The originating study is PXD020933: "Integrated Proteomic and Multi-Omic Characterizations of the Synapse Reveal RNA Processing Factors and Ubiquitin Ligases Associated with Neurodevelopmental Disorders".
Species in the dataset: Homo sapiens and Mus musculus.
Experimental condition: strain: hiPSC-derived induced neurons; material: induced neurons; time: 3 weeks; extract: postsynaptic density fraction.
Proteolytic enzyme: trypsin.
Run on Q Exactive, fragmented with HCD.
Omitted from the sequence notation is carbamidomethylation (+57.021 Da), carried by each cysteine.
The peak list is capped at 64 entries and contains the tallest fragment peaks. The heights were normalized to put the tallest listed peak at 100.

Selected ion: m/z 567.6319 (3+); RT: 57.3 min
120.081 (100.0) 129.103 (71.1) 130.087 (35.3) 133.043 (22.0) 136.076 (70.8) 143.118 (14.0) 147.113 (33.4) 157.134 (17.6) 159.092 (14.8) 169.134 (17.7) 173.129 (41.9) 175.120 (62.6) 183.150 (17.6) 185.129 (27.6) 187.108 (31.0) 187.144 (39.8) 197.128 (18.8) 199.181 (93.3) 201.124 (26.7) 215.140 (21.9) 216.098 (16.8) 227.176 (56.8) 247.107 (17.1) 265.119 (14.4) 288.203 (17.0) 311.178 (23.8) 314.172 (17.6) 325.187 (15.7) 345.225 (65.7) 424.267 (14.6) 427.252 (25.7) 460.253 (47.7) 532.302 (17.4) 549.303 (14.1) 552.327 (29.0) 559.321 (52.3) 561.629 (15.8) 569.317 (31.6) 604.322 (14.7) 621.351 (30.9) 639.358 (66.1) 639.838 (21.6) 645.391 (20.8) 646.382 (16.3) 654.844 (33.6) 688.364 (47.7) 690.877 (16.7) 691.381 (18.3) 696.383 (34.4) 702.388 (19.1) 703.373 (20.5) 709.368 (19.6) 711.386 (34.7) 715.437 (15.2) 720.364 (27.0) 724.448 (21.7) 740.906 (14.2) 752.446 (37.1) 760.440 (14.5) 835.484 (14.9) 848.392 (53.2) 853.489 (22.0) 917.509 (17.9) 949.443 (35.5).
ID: (+26)-RQIQSLTCEVDGLR 0.80; alternatively something else 0.20
Observed mass: 1699.874 Da
Fragment matches: 175.120 [y1] | 288.203 [y2] | 345.225 [y3] | 460.253 [y4] | 559.321 [y5] | 688.364 [y6] | 848.392 [y7] | 949.443 [y8] | 424.267 [b3] | 552.327 [b4] | 639.358 [b5] | 752.446 [b6] | 853.489 [b7] | 427.252 [b7²⁺] | 621.351 [b5-H2O] | 835.484 [b7-H2O] | 724.448 [a6] | 561.629 [precursor-H2O³⁺] | 133.043 [immonium C(cam)]